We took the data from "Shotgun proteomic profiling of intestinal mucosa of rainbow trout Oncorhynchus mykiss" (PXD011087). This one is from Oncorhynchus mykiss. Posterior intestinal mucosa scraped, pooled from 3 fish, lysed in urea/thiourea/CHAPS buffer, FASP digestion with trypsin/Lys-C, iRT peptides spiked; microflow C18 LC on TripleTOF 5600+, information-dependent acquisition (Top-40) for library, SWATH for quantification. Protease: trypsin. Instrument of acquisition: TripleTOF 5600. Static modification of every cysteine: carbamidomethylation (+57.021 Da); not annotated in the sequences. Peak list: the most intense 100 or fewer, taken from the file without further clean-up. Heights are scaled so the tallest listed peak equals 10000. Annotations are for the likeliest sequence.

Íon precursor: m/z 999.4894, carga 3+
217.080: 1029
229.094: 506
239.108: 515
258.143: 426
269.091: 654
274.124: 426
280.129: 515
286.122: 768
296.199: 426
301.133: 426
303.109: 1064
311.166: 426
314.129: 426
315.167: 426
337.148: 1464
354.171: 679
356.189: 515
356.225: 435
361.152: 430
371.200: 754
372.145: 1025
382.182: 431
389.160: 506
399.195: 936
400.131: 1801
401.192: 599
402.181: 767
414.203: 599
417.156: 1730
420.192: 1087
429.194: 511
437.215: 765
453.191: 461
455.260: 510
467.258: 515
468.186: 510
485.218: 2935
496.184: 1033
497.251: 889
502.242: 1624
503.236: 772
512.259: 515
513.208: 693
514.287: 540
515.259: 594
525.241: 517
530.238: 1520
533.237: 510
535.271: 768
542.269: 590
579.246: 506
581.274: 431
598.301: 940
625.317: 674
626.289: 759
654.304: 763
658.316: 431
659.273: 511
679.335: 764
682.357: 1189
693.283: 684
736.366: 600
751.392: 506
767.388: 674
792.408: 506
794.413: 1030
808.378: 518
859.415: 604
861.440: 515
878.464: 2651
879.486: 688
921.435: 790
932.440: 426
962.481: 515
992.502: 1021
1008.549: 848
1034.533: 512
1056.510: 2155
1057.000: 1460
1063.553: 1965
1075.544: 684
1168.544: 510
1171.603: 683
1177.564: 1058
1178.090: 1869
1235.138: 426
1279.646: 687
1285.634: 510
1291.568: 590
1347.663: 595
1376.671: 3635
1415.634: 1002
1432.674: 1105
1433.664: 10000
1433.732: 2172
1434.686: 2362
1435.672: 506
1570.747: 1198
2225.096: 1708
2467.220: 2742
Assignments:
y4 535.271
y7 +PVF 878.464
y8 +N 992.502
y9 +A 1063.553
y12 +PSE 1376.671
y13 +G 1433.664
y14 +H 1570.747
y19(2+) 1056.510
y20 +I 2225.096
y21(2+) +E 1177.564
y22 +I 2467.220
y24(2+) +NI 1347.663
b3 +MGN 303.109
b4 +N 417.156
b5 +I 530.238
b16(2+) 859.415
y7-17 861.440
y21-18(2+) 1168.544
b4-17 400.131
b5-17 513.208
b6-18 625.317
b6-17 626.289
a4 389.160
a5 502.242
int(SE) 217.080
int(NN) 229.094
int(CL) 274.124
int(CLS) 361.152
int(NNII) 455.260
Match: MGNNIIEIGANWIHGPSEANPVFCLSR
Estimated confidence: 0.99
Next best: none
PTMs: only the fixed ones; Formula: C131H202N38O39S2; Calculated mass: 2995.4433 Da; Mass error: +1.0 ppm; Intensity explained: 45%; Backbone bonds with an ion: 14 of 26; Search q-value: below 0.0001; From protein: Polyamine oxidase (GSONMT00034131001, A0A060Y2S9); Species: Oncorhynchus mykiss; Precursor neutral mass: 2995.446 Da; Residues the ladder does not order: M1-N3, G9-I13, S17-E18, P21-F23, C24-R27